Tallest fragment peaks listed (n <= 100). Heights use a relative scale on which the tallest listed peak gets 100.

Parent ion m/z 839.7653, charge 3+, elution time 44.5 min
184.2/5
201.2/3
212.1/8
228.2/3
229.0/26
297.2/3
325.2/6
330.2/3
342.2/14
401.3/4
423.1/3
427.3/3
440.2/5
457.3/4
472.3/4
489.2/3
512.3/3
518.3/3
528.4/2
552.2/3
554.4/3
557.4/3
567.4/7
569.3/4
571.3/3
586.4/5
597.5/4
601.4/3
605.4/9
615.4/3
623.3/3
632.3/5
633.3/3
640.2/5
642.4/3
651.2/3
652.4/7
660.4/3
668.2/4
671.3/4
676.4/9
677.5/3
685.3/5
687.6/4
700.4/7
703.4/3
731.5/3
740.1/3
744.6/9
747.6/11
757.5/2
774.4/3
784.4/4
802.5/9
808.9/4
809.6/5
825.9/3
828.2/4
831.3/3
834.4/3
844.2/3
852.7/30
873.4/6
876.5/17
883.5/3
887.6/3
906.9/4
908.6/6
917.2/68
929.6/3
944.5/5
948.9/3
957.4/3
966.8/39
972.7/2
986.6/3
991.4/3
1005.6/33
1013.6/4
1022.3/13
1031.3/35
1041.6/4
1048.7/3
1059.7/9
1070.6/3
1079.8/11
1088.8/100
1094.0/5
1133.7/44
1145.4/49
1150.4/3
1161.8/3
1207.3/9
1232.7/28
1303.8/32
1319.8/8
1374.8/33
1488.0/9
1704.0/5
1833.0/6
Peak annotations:
401.3 y3
605.4 y5
676.4 y6
747.6 y7
876.5 y8
1005.6 y9
1133.7 y10
567.4 y10^2+
1232.7 y11
1303.8 y12
652.4 y12^2+
1374.8 y13
1488.0 y14
744.6 y14^2+
808.9 y15^2+
1704.0 y16
852.7 y16^2+
1833.0 y17
917.2 y17^2+
966.8 y18^2+
1031.3 y19^2+
1088.8 y20^2+
1145.4 y21^2+
229.0 b2
342.2 b3
457.3 b4
586.4 b5
685.3 b6
1022.3 y19-H2O^2+
1079.8 y20-H2O^2+
212.1 b2-NH3
325.2 b3-NH3
440.2 b4-NH3
883.5 b8-H2O
873.4 a8
677.5 y6 isotope
ID: NNLDEVESELAAVKEEAAGFLLR (confidence 0.99)
Modified residues: none
Molecular formula: C109H177N29O39
Calculated monoisotopic mass: 2516.2758 Da
Share of listed intensity explained: 75%
Observed mass: 2516.274 Da
Order taken from the database: G19-F20, L21-R23

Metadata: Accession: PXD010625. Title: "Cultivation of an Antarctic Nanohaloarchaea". Sample conditions: run type: fraction series; organism: Candidatus Nanohaloarchaeum antarcticus with Halorubrum lacusprofundi (enrichment co-culture); material: cells (whole cell protein extract); extract: SDS-PAGE gel slice, in-gel trypsin digest; fraction: gel slice 52-95 kDa. Digest: trypsin. Source instrument: Orbitrap Fusion Lumos. Fragment m/z values are accurate only to about 0.5.